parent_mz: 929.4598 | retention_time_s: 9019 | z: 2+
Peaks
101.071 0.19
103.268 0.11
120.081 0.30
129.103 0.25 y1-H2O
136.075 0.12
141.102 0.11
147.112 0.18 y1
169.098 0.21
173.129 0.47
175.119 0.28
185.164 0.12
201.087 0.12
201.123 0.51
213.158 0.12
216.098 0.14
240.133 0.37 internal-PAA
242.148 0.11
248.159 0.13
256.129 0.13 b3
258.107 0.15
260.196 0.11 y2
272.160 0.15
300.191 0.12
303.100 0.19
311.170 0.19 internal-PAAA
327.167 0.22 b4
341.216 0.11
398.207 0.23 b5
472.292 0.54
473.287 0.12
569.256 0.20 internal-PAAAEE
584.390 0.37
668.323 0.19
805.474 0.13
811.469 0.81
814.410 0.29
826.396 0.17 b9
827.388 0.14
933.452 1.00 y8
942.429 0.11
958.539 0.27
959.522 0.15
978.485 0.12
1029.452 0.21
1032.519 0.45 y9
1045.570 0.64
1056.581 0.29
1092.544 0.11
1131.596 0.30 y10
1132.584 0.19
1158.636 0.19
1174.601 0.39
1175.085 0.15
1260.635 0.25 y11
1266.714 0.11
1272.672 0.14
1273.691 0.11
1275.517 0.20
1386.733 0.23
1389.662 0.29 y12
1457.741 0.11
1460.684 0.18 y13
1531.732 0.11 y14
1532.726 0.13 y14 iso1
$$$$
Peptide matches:
1) ASPAAAEEVVPEWASCLK - 0.99
Chemical formula: C82H128N20O27S; Calculated mass: 1856.8978 Da; Precursor mass error: +3.9 ppm; Explained intensity: 32%; Cleavages seen: 10 of 17; Source protein: Synaptopodin (SYNPO, Q8N3V7); Protein's organism: Homo sapiens; Observed mass: 1856.905 Da; Stretches of unproven order: A1-P3, P11-C16

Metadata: Source species: Homo sapiens. Recorded for this sample: material: brain tissue; clinical group: idiopathic Parkinson's disease. The digest was prepared with trypsin. Data were collected with HCD fragmentation on Q Exactive HF.